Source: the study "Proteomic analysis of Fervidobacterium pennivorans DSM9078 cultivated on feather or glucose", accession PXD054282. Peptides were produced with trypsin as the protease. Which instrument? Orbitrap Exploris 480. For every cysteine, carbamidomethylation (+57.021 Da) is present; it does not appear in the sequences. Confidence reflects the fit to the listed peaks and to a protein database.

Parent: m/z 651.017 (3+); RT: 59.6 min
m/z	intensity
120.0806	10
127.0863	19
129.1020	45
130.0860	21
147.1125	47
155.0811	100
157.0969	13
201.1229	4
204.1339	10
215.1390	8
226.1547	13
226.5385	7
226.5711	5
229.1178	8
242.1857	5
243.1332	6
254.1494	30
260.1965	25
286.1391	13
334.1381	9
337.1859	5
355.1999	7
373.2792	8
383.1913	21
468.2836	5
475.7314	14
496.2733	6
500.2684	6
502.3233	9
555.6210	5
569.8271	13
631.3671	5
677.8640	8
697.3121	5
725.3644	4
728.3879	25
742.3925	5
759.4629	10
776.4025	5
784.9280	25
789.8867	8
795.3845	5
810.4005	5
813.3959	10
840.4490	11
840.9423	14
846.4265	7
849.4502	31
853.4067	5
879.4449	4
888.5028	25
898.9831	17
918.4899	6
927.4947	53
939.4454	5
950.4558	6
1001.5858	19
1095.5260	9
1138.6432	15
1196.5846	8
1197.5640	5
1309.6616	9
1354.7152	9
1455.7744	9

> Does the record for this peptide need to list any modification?
Nope.

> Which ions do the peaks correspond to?
147.1125: y1 | 260.1965: y2 | 373.2792: y3 | 502.3233: y4 | 631.3671: y5 | 759.4629: y6 | 888.5028: y7 | 1001.5858: y8 | 1138.6432: y9 | 569.8271: y9^2 | 1354.7152: y11 | 677.8640: y11^2 | 1455.7744: y12 | 728.3879: y12^2 | 784.9280: y13^2 | 849.4502: y14^2 | 898.9831: y15^2 | 927.4947: y16^2 | 155.0811: b2 | 254.1494: b3 | 383.1913: b4 | 496.2733: b5 | 813.3959: b8 | 950.4558: b9 | 475.7314: b9^2 | 725.3644: b13^2 | 789.8867: b14^2 | 846.4265: b15^2 | 129.1020: y1-H2O | 130.0860: y1-NH3 | 242.1857: y2-H2O | 840.4490: y14-H2O^2 | 840.9423: y14-NH3^2 | 918.4899: y16-H2O^2 | 795.3845: b8-H2O | 127.0863: a2 | 226.1547: a3 | 355.1999: a4 | 468.2836: a5 | 157.0969: internal GV | 201.1229: internal VE-CO | 215.1390: internal LT | 229.1178: internal VE | 243.1332: internal EL | 286.1391: internal GVE | 500.2684: internal LEKE

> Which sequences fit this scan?
PGVELTSEHLEKEELLK (99%)